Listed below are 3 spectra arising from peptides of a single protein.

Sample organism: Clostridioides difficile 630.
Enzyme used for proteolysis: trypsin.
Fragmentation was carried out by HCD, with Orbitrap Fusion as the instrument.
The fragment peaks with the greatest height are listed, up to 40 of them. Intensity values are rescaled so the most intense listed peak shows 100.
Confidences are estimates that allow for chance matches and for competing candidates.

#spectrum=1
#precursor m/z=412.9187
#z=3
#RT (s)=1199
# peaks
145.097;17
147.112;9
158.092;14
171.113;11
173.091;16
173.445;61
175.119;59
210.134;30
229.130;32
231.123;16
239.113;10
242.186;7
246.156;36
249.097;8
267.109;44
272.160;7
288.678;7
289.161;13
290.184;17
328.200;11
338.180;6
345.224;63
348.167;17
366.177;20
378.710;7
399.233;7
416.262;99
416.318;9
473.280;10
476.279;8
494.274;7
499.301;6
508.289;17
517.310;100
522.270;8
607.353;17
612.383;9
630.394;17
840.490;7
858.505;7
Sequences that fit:
- LKHEVLTAVAR (0.99)
Annotated peaks:
145.097 int TA-28
158.092 y1-17
171.113 int AV
173.091 int TA
175.119 y1
229.130 y2-17
239.113 int HE-28
242.186 b2
246.156 y2
249.097 int HE-18
267.109 int HE
272.160 int TAV
328.200 y3-17
345.224 y3
348.167 int HEV-18
366.177 int HEV
399.233 y4-17
416.262 y4
494.274 int KHEV
499.301 y5-18
508.289 b4
517.310 y5
607.353 b5
612.383 y6-18
630.394 y6
840.490 y8-18
858.505 y8

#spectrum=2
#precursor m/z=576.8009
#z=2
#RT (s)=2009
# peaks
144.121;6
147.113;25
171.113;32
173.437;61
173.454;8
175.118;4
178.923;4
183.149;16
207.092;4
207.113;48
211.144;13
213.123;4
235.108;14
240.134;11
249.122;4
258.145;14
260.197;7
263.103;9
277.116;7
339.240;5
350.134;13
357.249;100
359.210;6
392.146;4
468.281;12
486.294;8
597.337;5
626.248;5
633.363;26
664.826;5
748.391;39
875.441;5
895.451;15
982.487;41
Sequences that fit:
- GLSFDFEPIK (0.99)
Annotated peaks:
147.113 y1
171.113 b2
183.149 int PI-28
207.113 int SF-28
211.144 int PI
235.108 int SF
240.134 b3-18
249.122 int FE-28
258.145 b3
260.197 y2
263.103 int FD
277.116 int FE
339.240 y3-18
350.134 int SFD
357.249 y3
392.146 int DFE
468.281 y4-18
486.294 y4
633.363 y5
748.391 y6
895.451 y7
982.487 y8

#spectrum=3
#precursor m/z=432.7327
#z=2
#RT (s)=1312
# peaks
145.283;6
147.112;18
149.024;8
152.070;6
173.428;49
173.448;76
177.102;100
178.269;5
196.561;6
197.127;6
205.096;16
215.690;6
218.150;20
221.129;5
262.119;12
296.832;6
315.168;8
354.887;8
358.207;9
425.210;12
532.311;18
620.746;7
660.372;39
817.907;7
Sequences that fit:
- GFGASGGLAK (0.99)
Annotated peaks:
147.112 y1
177.102 a2
205.096 b2
218.150 y2
262.119 b3
315.168 int SGGL
532.311 y6
660.372 y8

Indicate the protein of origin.
Iron-dependent hydrogenase (CD630_08940, Q18A86).

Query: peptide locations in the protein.
LKHEVLTAVAR (11-21), GFGASGGLAK (392-401), GLSFDFEPIK (411-420).

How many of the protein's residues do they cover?
31 of its 498 residues (6%).